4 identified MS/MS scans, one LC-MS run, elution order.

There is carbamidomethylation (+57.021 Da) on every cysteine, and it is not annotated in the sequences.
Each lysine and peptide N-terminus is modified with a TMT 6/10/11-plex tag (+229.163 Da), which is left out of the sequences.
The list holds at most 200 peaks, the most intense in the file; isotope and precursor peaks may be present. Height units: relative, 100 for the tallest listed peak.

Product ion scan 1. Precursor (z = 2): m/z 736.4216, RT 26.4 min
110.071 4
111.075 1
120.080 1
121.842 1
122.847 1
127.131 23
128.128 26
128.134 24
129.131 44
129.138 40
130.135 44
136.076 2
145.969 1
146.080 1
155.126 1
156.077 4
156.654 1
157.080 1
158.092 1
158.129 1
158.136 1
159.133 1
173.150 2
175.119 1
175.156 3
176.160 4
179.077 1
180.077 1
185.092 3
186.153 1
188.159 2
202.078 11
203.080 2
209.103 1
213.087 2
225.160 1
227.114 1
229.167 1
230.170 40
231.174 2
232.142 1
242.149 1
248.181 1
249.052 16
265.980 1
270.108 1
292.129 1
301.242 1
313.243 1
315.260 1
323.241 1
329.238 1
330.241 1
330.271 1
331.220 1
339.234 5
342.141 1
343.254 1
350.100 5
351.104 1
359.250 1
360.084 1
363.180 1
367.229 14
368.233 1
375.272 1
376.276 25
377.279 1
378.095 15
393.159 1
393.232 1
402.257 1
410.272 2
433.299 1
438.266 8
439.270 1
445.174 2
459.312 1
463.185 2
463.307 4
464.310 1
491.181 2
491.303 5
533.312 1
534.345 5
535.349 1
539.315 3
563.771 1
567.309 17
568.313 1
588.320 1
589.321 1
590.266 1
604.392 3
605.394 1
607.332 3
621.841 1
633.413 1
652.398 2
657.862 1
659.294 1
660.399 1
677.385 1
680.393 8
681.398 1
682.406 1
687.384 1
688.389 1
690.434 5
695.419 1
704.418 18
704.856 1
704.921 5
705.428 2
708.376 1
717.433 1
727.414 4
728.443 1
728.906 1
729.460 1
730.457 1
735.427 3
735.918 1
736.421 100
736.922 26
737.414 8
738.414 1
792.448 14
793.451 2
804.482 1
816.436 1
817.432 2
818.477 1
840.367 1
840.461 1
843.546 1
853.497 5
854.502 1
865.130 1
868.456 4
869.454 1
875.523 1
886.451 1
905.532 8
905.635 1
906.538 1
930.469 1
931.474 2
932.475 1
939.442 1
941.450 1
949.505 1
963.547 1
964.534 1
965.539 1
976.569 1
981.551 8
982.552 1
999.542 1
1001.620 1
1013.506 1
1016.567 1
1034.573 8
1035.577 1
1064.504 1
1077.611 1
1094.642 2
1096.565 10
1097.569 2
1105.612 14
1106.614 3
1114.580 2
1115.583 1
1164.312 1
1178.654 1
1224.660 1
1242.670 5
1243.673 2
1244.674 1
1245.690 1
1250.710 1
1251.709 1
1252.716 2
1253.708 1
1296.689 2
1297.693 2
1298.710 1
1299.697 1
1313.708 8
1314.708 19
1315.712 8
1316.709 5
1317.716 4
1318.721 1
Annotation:
376.276: y1
491.303: y2
604.392: y3
792.448: y5
905.532: y6
1034.573: y7
1105.612: y8
367.229: b1
438.266: b2
567.309: b3
680.393: b4
868.456: b6
1096.565: b8
359.250: y1-NH3
1016.567: y7-H2O
339.234: a1
410.272: a2
539.315: a3
652.398: a4
840.461: a6
727.414: precursor-H2O^2
736.421: precursor^2
110.071: Imm-H
230.170: cleaved tag
127.131: tag reporter
128.128: tag reporter
128.134: tag reporter
129.131: tag reporter
129.138: tag reporter
130.135: tag reporter
111.075: Imm-H+i
231.174: cleaved tag+i
368.233: b1+i
377.279: y1+i
439.270: b2+i
568.313: b3+i
605.394: y3+i
681.398: b4+i
736.922: precursor^2+i
793.451: y5+i
869.454: b6+i
906.538: y6+i
1035.577: y7+i
1097.569: b8+i
1106.614: y8+i
Peptide candidates: {"HAEIGMLDK": 0.99}
From protein: DNA mismatch repair protein MutS (mutS, A0A411DS10); Protein positions: 642-650; Precursor neutral mass: 1470.829 Da

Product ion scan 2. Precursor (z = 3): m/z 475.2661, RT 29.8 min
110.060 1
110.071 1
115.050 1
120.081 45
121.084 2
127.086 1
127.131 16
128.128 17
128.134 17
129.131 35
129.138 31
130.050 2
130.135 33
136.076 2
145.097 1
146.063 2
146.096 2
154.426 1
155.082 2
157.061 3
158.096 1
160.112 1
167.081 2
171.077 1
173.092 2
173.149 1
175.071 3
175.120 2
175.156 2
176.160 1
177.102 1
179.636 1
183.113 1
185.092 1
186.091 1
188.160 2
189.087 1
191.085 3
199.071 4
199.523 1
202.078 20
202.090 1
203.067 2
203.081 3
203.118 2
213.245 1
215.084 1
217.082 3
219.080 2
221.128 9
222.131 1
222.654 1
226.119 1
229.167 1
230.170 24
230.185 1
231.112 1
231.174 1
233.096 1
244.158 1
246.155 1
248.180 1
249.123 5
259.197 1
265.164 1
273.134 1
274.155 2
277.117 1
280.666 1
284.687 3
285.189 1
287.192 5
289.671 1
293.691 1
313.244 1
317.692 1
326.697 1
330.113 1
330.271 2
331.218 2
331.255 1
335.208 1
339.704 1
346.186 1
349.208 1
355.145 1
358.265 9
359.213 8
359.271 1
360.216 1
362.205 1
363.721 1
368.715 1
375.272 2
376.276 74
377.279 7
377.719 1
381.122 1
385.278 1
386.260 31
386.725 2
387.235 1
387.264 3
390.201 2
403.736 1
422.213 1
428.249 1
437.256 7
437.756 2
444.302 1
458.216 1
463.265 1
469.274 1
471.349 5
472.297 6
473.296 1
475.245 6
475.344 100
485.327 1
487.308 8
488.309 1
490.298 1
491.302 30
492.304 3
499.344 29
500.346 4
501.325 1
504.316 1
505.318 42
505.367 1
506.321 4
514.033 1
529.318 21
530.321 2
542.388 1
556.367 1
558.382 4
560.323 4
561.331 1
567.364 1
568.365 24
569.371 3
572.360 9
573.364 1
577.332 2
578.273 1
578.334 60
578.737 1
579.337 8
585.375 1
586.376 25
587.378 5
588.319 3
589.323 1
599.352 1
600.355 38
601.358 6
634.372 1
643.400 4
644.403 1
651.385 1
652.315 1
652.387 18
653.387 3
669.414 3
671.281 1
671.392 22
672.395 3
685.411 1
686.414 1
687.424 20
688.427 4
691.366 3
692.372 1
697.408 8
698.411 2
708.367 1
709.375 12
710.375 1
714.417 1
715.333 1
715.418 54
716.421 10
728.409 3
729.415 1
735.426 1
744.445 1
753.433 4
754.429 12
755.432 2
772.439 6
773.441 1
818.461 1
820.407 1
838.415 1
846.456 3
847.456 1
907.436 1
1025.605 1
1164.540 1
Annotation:
376.276: y1
491.302: y2
246.155: y2^2
578.334: y3
289.671: y3^2
709.375: y4
838.415: y5
287.192: b1
386.260: b2
499.344: b3
586.376: b4
715.418: b5
846.456: b6
473.296: y2-H2O
560.323: y3-H2O
280.666: y3-H2O^2
691.366: y4-H2O
346.186: y4-H2O^2
820.407: y5-H2O
907.436: y6-H2O
568.365: b4-H2O
697.408: b5-H2O
259.197: a1
358.265: a2
471.349: a3
558.382: a4
687.424: a5
818.461: a6
175.071: int(SD-CO)
189.087: int(SE-CO)
191.085: int(MS-CO)
199.071: int(SE-H2O)
203.067: int(SD)
217.082: int(SE)
219.080: int(MS)
230.170: cleaved tag
127.131: tag reporter
128.128: tag reporter
128.134: tag reporter
129.131: tag reporter
129.138: tag reporter
130.135: tag reporter
231.174: cleaved tag+i
359.271: a2+i
377.279: y1+i
387.264: b2+i
492.304: y2+i
500.346: b3+i
561.331: y3-H2O+i
569.371: b4-H2O+i
579.337: y3+i
587.378: b4+i
688.427: a5+i
692.372: y4-H2O+i
698.411: b5-H2O+i
710.375: y4+i
716.421: b5+i
847.456: b6+i
Peptide candidates: {"GVLSEMSDK": 0.99}
Precursor neutral mass: 1422.776 Da

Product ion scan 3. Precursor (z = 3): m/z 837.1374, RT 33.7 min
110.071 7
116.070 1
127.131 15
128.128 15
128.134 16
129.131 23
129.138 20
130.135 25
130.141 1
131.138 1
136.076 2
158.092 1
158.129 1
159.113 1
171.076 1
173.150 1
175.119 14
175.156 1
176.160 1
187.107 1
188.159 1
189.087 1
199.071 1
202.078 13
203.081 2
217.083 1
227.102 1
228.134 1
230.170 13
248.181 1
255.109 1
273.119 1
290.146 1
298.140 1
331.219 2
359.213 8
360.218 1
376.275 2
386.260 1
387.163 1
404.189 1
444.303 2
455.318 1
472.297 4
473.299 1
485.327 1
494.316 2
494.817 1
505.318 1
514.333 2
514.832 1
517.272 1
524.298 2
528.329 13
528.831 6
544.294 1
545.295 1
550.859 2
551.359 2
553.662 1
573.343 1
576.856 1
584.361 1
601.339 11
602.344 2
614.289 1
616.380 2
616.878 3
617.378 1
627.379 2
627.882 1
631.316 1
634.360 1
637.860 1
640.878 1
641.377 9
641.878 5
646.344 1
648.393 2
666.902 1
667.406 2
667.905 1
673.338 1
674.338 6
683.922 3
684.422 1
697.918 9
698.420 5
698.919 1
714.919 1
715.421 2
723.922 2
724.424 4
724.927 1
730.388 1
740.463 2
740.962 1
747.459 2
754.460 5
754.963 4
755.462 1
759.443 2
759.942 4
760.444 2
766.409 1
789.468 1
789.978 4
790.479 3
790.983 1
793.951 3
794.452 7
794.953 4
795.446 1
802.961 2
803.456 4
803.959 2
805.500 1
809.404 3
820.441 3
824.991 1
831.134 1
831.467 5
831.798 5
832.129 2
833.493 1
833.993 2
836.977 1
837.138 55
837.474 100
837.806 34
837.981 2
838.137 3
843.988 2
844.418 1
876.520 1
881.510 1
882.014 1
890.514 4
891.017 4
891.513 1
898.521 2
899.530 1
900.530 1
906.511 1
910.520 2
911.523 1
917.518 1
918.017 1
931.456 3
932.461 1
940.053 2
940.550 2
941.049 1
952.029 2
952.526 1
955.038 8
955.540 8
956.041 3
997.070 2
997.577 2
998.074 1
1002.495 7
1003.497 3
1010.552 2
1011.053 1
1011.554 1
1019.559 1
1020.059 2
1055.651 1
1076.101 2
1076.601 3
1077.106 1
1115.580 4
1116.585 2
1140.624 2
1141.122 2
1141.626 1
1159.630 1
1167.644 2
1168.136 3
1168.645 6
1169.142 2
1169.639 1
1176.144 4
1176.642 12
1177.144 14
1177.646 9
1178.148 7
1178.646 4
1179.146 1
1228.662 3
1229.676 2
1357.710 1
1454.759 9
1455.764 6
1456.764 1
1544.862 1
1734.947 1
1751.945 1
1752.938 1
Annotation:
175.119: y1
290.146: y2
404.189: y3
517.272: y4
631.316: y5
730.388: y6
931.456: y8
1002.495: y9
1115.580: y10
1228.662: y11
1357.710: y12
1454.759: y13
906.511: y14^2
955.038: y15^2
1019.559: y16^2
1076.101: y17^2
359.213: b1
472.297: b2
601.339: b3
1055.651: b5
528.329: b5^2
576.856: b6^2
641.377: b7^2
697.918: b8^2
754.460: b9^2
789.978: b10^2
833.493: b11^2
890.514: b12^2
940.053: b13^2
997.070: b14^2
158.092: y1-NH3
273.119: y2-NH3
387.163: y3-NH3
614.289: y5-NH3
1010.552: y16-H2O^2
881.510: b12-H2O^2
1159.630: b17-NH3^2
331.219: a1
444.303: a2
573.343: a3
831.134: precursor-H2O^3
831.467: precursor-NH3^3
837.138: precursor^3
227.102: int(EP)
228.134: int(NL)
455.318: int(PK)
584.361: int(EPK)
230.170: cleaved tag
127.131: tag reporter
128.128: tag reporter
128.134: tag reporter
129.131: tag reporter
129.138: tag reporter
130.135: tag reporter
130.141: tag reporter
131.138: tag reporter
360.218: b1+i
473.299: b2+i
528.831: b5^2+i
602.344: b3+i
641.878: b7^2+i
698.420: b8^2+i
698.919: b8^2+2i
754.963: b9^2+i
755.462: b9^2+2i
790.479: b10^2+i
790.983: b10^2+2i
831.798: precursor-NH3^3+i
832.129: precursor-NH3^3+2i
833.993: b11^2+i
837.474: precursor^3+i
837.806: precursor^3+2i
838.137: precursor^3+3i
882.014: b12-H2O^2+i
891.017: b12^2+i
891.513: b12^2+2i
932.461: y8+i
940.550: b13^2+i
941.049: b13^2+2i
955.540: y15^2+i
956.041: y15^2+2i
997.577: b14^2+i
998.074: b14^2+2i
1003.497: y9+i
1011.053: y16-H2O^2+i
1011.554: y16-H2O^2+2i
1020.059: y16^2+i
1076.601: y17^2+i
1077.106: y17^2+2i
1116.585: y10+i
1229.676: y11+i
1455.764: y13+i
1456.764: y13+2i
Peptide candidates: {"EIEPKPELIASNVNLNDR": 0.99}
From protein: TolC family protein (EU348_15825, A0A411DQF6); Protein positions: 243-260; Precursor neutral mass: 2508.390 Da

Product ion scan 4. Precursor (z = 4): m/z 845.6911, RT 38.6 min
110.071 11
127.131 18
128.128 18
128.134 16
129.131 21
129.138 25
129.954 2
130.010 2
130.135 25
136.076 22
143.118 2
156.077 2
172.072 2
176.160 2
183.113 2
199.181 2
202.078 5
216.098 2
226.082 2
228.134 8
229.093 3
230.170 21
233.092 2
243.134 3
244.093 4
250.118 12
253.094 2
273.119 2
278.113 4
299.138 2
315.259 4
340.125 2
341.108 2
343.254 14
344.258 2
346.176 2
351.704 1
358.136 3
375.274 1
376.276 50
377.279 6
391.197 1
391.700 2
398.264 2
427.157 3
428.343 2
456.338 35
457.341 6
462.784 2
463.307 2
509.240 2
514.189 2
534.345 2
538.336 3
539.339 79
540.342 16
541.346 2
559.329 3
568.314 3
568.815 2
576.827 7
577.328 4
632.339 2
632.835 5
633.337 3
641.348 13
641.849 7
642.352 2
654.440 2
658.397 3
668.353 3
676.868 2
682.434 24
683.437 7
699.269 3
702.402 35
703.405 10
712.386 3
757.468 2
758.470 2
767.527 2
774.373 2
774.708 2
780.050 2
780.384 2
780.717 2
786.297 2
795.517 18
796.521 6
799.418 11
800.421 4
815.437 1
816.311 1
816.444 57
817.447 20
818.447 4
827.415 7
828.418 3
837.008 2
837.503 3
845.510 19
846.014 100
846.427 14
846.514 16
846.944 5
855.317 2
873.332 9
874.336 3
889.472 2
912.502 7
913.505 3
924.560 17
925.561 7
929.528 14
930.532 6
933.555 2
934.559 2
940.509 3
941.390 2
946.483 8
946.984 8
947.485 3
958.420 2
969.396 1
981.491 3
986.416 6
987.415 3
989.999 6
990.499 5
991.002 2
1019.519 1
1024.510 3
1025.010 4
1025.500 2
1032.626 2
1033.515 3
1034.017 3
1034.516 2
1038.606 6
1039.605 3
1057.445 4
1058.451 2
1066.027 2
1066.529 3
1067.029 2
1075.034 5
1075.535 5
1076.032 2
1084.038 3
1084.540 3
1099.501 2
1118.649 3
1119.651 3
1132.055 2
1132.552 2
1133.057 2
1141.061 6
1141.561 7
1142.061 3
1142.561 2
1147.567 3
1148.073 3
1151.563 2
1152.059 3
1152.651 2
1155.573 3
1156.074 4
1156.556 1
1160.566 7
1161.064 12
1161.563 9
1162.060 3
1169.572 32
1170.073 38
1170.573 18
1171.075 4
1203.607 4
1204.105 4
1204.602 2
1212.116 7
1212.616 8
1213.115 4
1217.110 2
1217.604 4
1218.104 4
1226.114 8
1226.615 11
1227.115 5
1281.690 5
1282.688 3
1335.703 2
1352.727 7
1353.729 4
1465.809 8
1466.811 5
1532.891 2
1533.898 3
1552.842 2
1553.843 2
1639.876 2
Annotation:
376.276: y1
539.339: y2
702.402: y3
351.704: y3^2
816.444: y4
929.528: y5
343.254: b1
456.338: b2
682.434: b4
795.517: b5
924.560: b6
1038.606: b7
1152.651: b8
1281.690: b9
1352.727: b10
1465.809: b11
1552.842: b12
1639.876: b13
946.483: b15^2
989.999: b16^2
1033.515: b17^2
1084.038: b18^2
1141.061: b19^2
1169.572: b20^2
1226.114: b21^2
799.418: y4-NH3
912.502: y5-NH3
1335.703: b10-NH3
981.491: b16-NH3^2
1024.510: b17-H2O^2
1075.034: b18-H2O^2
1132.055: b19-H2O^2
1160.566: b20-H2O^2
1161.064: b20-NH3^2
1217.110: b21-H2O^2
1217.604: b21-NH3^2
315.259: a1
428.343: a2
654.440: a4
767.527: a5
172.072: int(NG)
216.098: int(TN)
226.082: int(EN-H2O)
228.134: int(IN)
229.093: int(NN)
243.134: int(EL)
244.093: int(EN)
250.118: int(NY-CO)
253.094: int(HD)
273.119: int(TNG)
278.113: int(NY)
340.125: int(SHD)
358.136: int(ENN)
391.197: int(INY)
427.157: int(SSHD)
110.071: Imm-H
136.076: Imm-Y
230.170: cleaved tag
127.131: tag reporter
128.128: tag reporter
128.134: tag reporter
129.131: tag reporter
129.138: tag reporter
130.135: tag reporter
344.258: b1+i
377.279: y1+i
457.341: b2+i
540.342: y2+i
541.346: y2+2i
683.437: b4+i
703.405: y3+i
796.521: b5+i
800.421: y4-NH3+i
817.447: y4+i
818.447: y4+2i
913.505: y5-NH3+i
925.561: b6+i
930.532: y5+i
946.984: b15^2+i
947.485: b15^2+2i
990.499: b16^2+i
991.002: b16^2+2i
1025.010: b17-H2O^2+i
1034.017: b17^2+i
1034.516: b17^2+2i
1039.605: b7+i
1075.535: b18-H2O^2+i
1076.032: b18-H2O^2+2i
1084.540: b18^2+i
1132.552: b19-H2O^2+i
1133.057: b19-H2O^2+2i
1141.561: b19^2+i
1142.061: b19^2+2i
1142.561: b19^2+3i
1161.563: b20-NH3^2+i
1162.060: b20-NH3^2+2i
1170.073: b20^2+i
1170.573: b20^2+2i
1171.075: b20^2+3i
1218.104: b21-NH3^2+i
1226.615: b21^2+i
1227.115: b21^2+2i
1282.688: b9+i
1353.729: b10+i
1466.811: b11+i
1553.843: b12+i
Peptide candidates: {"ILPELENNEAISSHDSSTNGLINYYK": 0.99}
From protein: Glucose-6-phosphate isomerase (pgi, A0A0N0IWH9); Protein positions: 518-543; Precursor neutral mass: 3378.735 Da
Looks chimeric with: SLEVVTNALASK/2 at m/z 845.51, with y2 463.307, y3 534.345, b3 559.329, b4 658.397, b5 757.468, y7 933.555, y8 1032.626

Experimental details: Sample source (organism): Chryseobacterium sp. P567. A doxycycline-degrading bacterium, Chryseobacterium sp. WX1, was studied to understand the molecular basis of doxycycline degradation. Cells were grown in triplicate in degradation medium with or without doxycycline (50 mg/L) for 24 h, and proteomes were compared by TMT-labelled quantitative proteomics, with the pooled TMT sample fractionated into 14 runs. Conditions of this sample: strain: WX1; material: cells; time: 24 h; medium: doxycycline degradation medium. The protease used was trypsin. Spectra were acquired by HCD fragmentation; the instrument was Orbitrap Exploris 480.